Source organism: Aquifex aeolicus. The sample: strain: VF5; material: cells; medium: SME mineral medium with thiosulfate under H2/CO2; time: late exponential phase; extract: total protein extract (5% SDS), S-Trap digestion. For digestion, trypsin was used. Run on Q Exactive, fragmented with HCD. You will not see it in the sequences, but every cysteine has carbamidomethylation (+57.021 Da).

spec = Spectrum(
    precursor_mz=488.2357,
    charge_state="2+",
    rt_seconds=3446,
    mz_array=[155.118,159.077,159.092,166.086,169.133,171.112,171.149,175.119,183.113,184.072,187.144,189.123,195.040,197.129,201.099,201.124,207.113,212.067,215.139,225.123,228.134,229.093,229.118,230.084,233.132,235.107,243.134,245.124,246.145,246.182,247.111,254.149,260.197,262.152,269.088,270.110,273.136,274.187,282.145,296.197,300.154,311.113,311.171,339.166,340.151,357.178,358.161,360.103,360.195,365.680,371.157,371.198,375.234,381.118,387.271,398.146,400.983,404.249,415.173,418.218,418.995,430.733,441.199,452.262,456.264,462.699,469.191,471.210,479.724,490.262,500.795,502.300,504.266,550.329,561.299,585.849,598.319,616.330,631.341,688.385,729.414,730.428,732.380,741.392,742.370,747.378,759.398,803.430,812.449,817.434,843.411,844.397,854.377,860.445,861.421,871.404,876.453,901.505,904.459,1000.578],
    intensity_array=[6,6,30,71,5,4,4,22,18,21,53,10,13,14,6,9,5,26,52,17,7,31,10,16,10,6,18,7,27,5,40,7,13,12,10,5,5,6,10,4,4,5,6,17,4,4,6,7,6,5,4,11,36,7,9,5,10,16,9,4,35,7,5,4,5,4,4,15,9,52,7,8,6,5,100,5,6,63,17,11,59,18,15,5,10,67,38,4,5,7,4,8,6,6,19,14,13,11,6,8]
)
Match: NNWADISR
Match confidence: 99%
PTMs: none | Molecular formula: C41H62N14O14 | Intensity explained: 30% | Bond coverage: 7 of 7 | Order taken from the database: none
Ion assignments:
mz,ion
175.12,y1+ +R
262.15,y2+ +S
375.23,y3+ +I
490.26,y4+ +D
561.30,y5+ +A
747.38,y6+ +W
861.42,y7+ +N
229.09,b2+ +NN
415.17,b3+ +W
245.12,y2-NH3+
365.68,y6-NH3++
843.41,y7-H2O+
844.40,y7-NH3+
212.07,b2-NH3+
398.15,b3-NH3+
201.10,a2+
479.72,p-NH3++
300.15,int(ADI)
159.09,W immonium
Likely also present: TLQEDIVR, 2+, precursor 487.27. Ions: b2+ 215.14, y2+ 274.19, y3+ 387.27, y4+ 502.30, y5+ 631.34, y6+ 759.40